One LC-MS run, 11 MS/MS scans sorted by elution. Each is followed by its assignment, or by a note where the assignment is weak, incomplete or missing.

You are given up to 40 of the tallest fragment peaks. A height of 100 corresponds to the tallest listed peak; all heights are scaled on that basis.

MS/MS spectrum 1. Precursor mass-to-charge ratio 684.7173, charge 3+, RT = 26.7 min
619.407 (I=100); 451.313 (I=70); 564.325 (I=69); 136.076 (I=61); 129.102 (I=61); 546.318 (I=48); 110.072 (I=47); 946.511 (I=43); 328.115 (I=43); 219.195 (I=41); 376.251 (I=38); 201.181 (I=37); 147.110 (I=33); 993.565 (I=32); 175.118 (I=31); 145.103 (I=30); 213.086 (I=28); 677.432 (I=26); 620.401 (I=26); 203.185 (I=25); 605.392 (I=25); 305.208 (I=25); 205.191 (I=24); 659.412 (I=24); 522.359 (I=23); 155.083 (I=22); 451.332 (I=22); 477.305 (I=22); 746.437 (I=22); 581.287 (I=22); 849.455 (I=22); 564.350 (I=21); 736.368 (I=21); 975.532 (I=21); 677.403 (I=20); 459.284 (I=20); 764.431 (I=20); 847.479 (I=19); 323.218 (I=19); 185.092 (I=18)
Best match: [iTRAQ8plex]-ATSISTQLPDDPAK[iTRAQ8plex] (prob. 99%)
Modified residues: an iTRAQ 8-plex tag on the N-terminus and an iTRAQ 8-plex tag on K14; Theoretical neutral mass: 2051.1360 Da; Intensity explained: 53%; Bond coverage: 11 of 13; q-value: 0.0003; Protein match: Dynactin subunit 4 (DCTN4, A0ABI7YEC5)
Identified fragments: 185.092 = int. PD-CO, 213.086 = int. PD, 328.115 = int. PDD, 376.251 = b1, 451.313 = y1, 459.284 = b2-H2O, 477.305 = b2, 522.359 = y2, 546.318 = b3-H2O, 564.325 = b3, 619.407 = y3, 659.412 = b4-H2O, 677.403 = b4, 746.437 = b5-H2O, 764.431 = b5, 847.479 = b6-H2O, 849.455 = y5, 946.511 = y6, 975.532 = b7-H2O, 993.565 = b7

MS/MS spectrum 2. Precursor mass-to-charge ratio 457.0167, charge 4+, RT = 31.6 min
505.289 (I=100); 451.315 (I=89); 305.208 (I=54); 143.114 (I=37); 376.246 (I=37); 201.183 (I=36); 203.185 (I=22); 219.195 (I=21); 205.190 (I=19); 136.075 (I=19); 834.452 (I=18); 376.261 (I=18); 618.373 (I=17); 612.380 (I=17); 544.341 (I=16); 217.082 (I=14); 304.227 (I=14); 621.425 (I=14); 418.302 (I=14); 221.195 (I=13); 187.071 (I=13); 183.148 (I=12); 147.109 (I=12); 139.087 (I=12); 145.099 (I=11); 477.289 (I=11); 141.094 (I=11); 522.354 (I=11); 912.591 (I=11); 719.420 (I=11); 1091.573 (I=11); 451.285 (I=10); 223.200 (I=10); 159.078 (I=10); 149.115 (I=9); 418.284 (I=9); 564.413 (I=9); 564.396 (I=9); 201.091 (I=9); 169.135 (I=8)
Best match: [iTRAQ8plex]-AEITDAEGLGLK[iTRAQ8plex] (prob. 99%)
Modified residues: an iTRAQ 8-plex tag on the N-terminus and an iTRAQ 8-plex tag on K12; Theoretical neutral mass: 1824.0454 Da; Intensity explained: 47%; Bond coverage: 9 of 11; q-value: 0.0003; Protein match: Dynactin subunit 1 (DCTN1, A0ABI7YC85)
Identified fragments: 305.208 = whole tag, 376.246 = b1, 451.315 = y1, 477.289 = a2, 505.289 = b2, 564.396 = y2, 618.373 = b3, 621.425 = y3, 719.420 = b4, 834.452 = b5, 1091.573 = b8

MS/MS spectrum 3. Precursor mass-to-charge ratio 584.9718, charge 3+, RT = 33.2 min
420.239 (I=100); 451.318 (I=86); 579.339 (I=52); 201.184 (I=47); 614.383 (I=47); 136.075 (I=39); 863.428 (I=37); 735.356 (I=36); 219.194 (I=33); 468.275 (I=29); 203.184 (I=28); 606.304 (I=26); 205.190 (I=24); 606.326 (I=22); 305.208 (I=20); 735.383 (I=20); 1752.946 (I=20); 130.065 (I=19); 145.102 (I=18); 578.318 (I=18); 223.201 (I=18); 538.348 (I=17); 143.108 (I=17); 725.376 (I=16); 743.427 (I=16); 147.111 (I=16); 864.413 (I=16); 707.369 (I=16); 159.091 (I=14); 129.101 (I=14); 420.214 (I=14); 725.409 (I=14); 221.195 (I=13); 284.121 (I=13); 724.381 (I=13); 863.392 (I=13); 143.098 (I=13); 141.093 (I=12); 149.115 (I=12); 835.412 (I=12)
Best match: [iTRAQ8plex]-DWEQFEYK[iTRAQ8plex] (prob. 99%)
Modified residues: an iTRAQ 8-plex tag on the N-terminus and an iTRAQ 8-plex tag on K8; Theoretical neutral mass: 1751.8980 Da; Intensity explained: 44%; Bond coverage: 7 of 7; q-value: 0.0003; Protein match: Nuclear mitotic apparatus protein 1 N-terminal hook domain-containing protein (NUMA1, A0ABI8A9V2)
Identified fragments: 136.075 = immonium Y, 159.091 = immonium W, 420.239 = b1, 451.318 = y1, 578.318 = a2, 606.326 = b2, 614.383 = y2, 707.369 = a3, 725.409 = y3-H2O, 735.356 = b3, 743.427 = y3, 863.428 = b4

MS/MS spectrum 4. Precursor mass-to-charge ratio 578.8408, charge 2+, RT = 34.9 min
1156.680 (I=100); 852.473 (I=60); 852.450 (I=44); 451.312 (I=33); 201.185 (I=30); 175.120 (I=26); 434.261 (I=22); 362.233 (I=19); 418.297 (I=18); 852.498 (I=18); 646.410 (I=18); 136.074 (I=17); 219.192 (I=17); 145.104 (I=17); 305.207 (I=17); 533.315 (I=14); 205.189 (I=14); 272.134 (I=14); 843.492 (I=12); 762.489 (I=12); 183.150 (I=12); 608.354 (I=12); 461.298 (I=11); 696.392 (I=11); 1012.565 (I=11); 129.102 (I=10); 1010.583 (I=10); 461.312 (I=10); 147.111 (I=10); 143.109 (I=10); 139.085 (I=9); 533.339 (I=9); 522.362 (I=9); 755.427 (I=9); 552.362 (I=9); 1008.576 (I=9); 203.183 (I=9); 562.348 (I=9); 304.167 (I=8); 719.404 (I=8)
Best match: [iTRAQ8plex]-GVFFLNR (prob. 45%); [iTRAQ8plex]-GVFFINR (prob. 45%)
I/L variants: identical fragment masses.
Identified fragments for the leading candidate: 175.120 = y1, 272.134 = y2-NH3, 362.233 = b1, 461.298 = b2, 696.392 = y5, 755.427 = b4, 1156.680 = prec

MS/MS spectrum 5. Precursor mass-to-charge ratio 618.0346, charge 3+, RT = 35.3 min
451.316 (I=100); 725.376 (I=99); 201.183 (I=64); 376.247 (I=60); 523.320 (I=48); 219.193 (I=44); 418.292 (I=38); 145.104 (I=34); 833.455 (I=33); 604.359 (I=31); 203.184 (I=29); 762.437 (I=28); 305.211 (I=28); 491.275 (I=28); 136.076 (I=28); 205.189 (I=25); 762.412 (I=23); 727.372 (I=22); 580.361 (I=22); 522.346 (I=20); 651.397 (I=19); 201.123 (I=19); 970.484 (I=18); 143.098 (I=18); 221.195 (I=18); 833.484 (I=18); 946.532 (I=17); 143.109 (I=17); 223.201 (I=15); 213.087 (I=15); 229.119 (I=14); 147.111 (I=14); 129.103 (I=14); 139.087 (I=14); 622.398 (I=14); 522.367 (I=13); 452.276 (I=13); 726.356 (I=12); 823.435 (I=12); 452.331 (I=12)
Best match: [iTRAQ8plex]-ITENAIVENLK[iTRAQ8plex] (prob. 65%)
Identified fragments: 305.211 = whole tag, 418.292 = b1, 451.316 = y1, 762.437 = b4, 833.455 = b5

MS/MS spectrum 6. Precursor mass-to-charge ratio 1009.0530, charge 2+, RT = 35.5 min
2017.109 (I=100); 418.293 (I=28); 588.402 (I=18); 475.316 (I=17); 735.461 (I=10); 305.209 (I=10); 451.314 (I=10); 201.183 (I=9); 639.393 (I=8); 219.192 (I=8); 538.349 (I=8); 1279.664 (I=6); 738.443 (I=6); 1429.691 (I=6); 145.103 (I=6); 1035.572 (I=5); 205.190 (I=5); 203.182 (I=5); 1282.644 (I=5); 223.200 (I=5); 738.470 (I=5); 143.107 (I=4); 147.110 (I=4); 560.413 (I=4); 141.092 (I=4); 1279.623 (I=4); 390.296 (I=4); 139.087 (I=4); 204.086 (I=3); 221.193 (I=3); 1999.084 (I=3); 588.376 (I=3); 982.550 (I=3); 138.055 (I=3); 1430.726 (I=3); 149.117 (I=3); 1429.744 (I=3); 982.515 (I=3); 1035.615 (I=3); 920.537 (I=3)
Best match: [iTRAQ8plex]-IGIFGQDEDVTSK[iTRAQ8plex] (prob. 99%)
Modified residues: an iTRAQ 8-plex tag on the N-terminus and an iTRAQ 8-plex tag on K13; Theoretical neutral mass: 2016.0989 Da; Intensity explained: 73%; Bond coverage: 10 of 12; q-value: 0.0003; Protein match: Sarcoplasmic/endoplasmic reticulum calcium ATPase 2 (ATP2A2, Q00779)
Identified fragments: 305.209 = whole tag, 390.296 = a1, 418.293 = b1, 451.314 = y1, 475.316 = b2, 538.349 = y2, 560.413 = a3, 588.402 = b3, 639.393 = y3, 735.461 = b4, 738.470 = y4, 920.537 = b6, 982.550 = y6, 1035.572 = b7, 1279.664 = b9, 1282.644 = y9, 1429.691 = y10, 2017.109 = prec

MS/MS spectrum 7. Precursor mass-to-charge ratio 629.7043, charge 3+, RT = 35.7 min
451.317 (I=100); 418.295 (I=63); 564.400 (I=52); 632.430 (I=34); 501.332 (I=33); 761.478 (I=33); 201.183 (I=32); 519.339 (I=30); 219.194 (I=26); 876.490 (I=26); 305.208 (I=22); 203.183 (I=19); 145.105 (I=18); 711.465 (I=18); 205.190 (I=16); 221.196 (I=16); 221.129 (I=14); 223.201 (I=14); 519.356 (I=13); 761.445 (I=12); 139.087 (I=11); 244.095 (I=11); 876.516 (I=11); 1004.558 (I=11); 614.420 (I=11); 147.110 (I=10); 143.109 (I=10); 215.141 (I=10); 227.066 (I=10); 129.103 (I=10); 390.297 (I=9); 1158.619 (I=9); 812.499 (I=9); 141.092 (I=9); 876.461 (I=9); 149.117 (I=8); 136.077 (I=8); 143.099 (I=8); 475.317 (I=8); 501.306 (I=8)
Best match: [iTRAQ8plex]-LTLEDQATFIK[iTRAQ8plex] (prob. 99%)
Modified residues: an iTRAQ 8-plex tag on the N-terminus and an iTRAQ 8-plex tag on K11; Theoretical neutral mass: 1886.0974 Da; Intensity explained: 56%; Bond coverage: 9 of 10; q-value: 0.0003; Protein match: Dystroglycan 1 (DAG1, A0ABI7ZVM0)
Identified fragments: 215.141 = int. TL, 390.297 = a1, 418.295 = b1, 451.317 = y1, 501.332 = b2-H2O, 519.339 = b2, 564.400 = y2, 614.420 = b3-H2O, 632.430 = b3, 711.465 = y3, 761.478 = b4, 876.490 = b5, 1004.558 = b6, 1158.619 = b8-H2O

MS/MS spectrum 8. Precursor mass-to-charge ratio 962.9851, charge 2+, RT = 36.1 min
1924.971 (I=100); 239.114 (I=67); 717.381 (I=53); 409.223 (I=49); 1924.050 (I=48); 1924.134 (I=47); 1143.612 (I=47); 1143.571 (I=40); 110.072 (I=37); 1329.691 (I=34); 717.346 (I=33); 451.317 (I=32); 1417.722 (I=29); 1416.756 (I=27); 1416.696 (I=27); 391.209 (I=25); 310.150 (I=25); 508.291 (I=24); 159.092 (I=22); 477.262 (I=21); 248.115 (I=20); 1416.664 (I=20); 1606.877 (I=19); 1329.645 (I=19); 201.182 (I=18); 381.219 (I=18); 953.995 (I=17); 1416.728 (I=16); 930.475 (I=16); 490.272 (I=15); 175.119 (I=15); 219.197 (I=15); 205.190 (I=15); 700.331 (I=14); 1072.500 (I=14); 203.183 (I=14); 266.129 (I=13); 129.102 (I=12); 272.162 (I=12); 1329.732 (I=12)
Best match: [iTRAQ8plex]-GDFFWDDGETK[iTRAQ8plex] (prob. 90%)
Modified residues: an iTRAQ 8-plex tag on the N-terminus and an iTRAQ 8-plex tag on K11; Theoretical neutral mass: 1923.9464 Da; Intensity explained: 8%; Bond coverage: 3 of 10; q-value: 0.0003; Protein match: P-type domain-containing protein (SI, A0ABI7WVT0)
Identified fragments: 159.092 = immonium W, 451.317 = y1, 477.262 = b2, 1072.500 = b6

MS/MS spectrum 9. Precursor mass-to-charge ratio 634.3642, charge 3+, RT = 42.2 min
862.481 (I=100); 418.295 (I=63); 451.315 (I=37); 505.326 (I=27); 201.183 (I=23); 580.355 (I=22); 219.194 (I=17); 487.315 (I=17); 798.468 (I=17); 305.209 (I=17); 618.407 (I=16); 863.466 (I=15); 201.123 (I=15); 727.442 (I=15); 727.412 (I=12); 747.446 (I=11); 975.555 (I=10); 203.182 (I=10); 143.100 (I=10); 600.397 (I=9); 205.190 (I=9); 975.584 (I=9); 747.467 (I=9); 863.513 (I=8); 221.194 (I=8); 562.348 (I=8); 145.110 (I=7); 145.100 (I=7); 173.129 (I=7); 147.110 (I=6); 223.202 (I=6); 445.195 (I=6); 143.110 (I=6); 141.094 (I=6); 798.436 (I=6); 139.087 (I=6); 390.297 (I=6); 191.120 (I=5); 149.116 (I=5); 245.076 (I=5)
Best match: [iTRAQ8plex]-ISLEDIQAFEK[iTRAQ8plex] (prob. 99%)
Modified residues: an iTRAQ 8-plex tag on the N-terminus and an iTRAQ 8-plex tag on K11; Theoretical neutral mass: 1900.0767 Da; Intensity explained: 67%; Bond coverage: 10 of 10; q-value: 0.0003; Protein match: J domain-containing protein (DNAJC9, A0ABI7ZQ80)
Identified fragments: 173.129 = int. SL-CO, 201.123 = int. SL, 245.076 = int. ED, 305.209 = whole tag, 390.297 = a1, 418.295 = b1, 451.315 = y1, 487.315 = b2-H2O, 505.326 = b2, 562.348 = y2-H2O, 580.355 = y2, 600.397 = b3-H2O, 618.407 = b3, 727.442 = y3, 747.446 = b4, 798.468 = y4, 862.481 = b5, 975.555 = b6

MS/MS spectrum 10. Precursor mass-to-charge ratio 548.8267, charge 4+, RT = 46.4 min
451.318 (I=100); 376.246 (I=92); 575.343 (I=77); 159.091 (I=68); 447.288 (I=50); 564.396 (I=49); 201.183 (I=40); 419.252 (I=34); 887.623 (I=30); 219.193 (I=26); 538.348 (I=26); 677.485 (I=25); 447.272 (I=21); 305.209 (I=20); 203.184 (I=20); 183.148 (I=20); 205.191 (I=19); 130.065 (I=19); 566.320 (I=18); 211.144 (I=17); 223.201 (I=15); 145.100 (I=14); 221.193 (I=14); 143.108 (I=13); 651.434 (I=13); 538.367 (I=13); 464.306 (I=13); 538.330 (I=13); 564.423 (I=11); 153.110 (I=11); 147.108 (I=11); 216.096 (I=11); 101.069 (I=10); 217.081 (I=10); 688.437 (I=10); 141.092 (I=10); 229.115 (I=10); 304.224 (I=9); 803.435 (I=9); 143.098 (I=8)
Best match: [iTRAQ8plex]-AAQLDTSQWPLLLK[iTRAQ8plex] (prob. 99%)
Modified residues: an iTRAQ 8-plex tag on the N-terminus and an iTRAQ 8-plex tag on K14; Theoretical neutral mass: 2191.2826 Da; Intensity explained: 56%; Bond coverage: 8 of 13; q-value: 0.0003; Protein match: H/ACA ribonucleoprotein complex subunit DKC1 (DKC1, A0ABI7VTA7)
Identified fragments: 159.091 = immonium W, 183.148 = int. PL-CO, 211.144 = int. PL, 216.096 = int. SQ, 217.081 = int. DT, 376.246 = b1, 447.288 = b2, 451.318 = y1, 564.396 = y2, 575.343 = b3, 677.485 = y3, 688.437 = b4, 887.623 = y5

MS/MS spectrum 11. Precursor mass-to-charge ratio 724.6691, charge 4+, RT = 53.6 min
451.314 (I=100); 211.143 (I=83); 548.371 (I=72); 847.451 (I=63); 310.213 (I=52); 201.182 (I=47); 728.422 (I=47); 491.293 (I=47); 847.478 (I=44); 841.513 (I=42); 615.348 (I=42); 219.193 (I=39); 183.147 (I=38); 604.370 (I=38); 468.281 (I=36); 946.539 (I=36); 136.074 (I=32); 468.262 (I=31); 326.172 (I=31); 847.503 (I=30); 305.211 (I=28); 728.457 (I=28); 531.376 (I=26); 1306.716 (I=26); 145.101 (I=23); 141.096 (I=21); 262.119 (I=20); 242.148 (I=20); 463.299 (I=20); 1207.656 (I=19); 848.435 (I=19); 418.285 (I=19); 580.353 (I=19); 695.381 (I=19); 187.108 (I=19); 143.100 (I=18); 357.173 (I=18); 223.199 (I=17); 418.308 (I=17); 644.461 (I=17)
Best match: [iTRAQ8plex]-YFILPDSLPLDTLLVDVEPK[iTRAQ8plex] (prob. 90%)
Modified residues: an iTRAQ 8-plex tag on the N-terminus and an iTRAQ 8-plex tag on K20; Theoretical neutral mass: 2894.6506 Da; Intensity explained: 32%; Bond coverage: 6 of 19; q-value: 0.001; Protein match: Small nuclear ribonucleoprotein Sm D1 (SNRPD1, A0ABI7WNU5)
Identified fragments: 136.074 = immonium Y, 305.211 = whole tag, 326.172 = int. LPD, 451.314 = y1, 468.281 = b1, 548.371 = y2, 615.348 = b2, 728.422 = b3, 841.513 = b4

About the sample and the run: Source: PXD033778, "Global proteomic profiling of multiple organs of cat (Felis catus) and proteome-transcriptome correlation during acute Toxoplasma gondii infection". organism=Felis catus. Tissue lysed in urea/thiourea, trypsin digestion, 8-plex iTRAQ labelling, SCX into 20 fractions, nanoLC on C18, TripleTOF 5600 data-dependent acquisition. Sample conditions: time: 7 days post-infection. Protease used: trypsin. The spectra were recorded on TripleTOF 5600.